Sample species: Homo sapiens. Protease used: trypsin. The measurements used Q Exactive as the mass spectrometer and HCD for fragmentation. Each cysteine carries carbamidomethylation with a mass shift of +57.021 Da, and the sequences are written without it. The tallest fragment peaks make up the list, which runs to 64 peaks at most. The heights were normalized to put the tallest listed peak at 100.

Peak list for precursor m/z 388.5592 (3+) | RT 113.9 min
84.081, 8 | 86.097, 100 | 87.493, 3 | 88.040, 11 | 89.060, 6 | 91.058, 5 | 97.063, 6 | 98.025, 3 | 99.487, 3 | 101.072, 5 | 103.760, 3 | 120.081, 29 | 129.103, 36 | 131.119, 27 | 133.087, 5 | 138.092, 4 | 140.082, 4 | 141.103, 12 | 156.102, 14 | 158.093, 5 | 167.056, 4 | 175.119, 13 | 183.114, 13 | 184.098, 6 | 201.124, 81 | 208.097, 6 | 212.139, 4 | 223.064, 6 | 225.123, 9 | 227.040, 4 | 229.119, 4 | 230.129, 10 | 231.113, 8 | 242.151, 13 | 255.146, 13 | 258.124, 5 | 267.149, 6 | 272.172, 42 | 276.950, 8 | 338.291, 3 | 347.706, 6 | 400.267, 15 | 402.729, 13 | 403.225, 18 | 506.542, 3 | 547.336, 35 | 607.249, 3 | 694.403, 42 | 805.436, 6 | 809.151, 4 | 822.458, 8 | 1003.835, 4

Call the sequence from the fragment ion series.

Taking the precursor at m/z 388.5592 with its charge of 3+, we get a neutral mass of 1162.656 Da.

From a start of water plus a proton (19.018), the y ions read from the C-terminal end:
y1 175.119: +156.101 = R
y2 272.172: +97.053 = P
y3 400.267: +128.095 = K
y4 547.336: +147.069 = F
y5 694.403: +147.067 = F
y6 822.458: +128.055 = Q
Last y ion to whole peptide (MH+): 341.21 = an open gap

Partial sequence: [341.21 Da]QFFKPR.

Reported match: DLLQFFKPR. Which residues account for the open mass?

Gap 341.21 -> DLL (341.195)
Peptide mass: 1162.650 Da (calculated).

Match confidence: 99%
Peak assignments:
y1: 175.12
y2: 272.17
y3: 400.27
y4: 547.34
y5: 694.40
y5 2+: 347.71
y6: 822.46
b2: 229.12
y1-NH3: 158.09
y2-NH3: 255.15
y6-NH3: 805.44
y6-NH3 2+: 403.23
a1: 88.04
a2: 201.12
internal LQ: 242.15
imm(K-NH3): 84.08
imm(L/I): 86.10
imm(Q): 101.07
imm(F): 120.08